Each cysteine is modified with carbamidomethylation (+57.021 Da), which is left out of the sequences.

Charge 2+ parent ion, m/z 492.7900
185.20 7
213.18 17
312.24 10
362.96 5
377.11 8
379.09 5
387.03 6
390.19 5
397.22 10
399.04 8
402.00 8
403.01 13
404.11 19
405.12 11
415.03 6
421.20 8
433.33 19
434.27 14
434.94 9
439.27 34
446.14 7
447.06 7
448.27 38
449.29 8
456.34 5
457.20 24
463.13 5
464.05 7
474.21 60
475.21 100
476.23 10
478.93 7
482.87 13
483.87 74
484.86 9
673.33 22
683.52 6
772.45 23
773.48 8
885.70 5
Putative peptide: not identified
Measured neutral mass: 983.565 Da

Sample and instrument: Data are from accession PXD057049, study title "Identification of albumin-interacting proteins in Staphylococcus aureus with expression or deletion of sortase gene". The biological material was derived from Staphylococcus aureus. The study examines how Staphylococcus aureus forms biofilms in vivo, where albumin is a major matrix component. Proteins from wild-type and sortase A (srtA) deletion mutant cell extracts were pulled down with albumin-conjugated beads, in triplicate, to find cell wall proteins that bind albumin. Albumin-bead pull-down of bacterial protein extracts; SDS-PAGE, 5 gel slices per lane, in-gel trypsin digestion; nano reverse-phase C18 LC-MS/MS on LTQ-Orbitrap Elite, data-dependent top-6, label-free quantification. The sample was digested using trypsin. Which instrument and fragmentation? LTQ Orbitrap Elite and CID. Fragment tolerance: 0.5 m/z.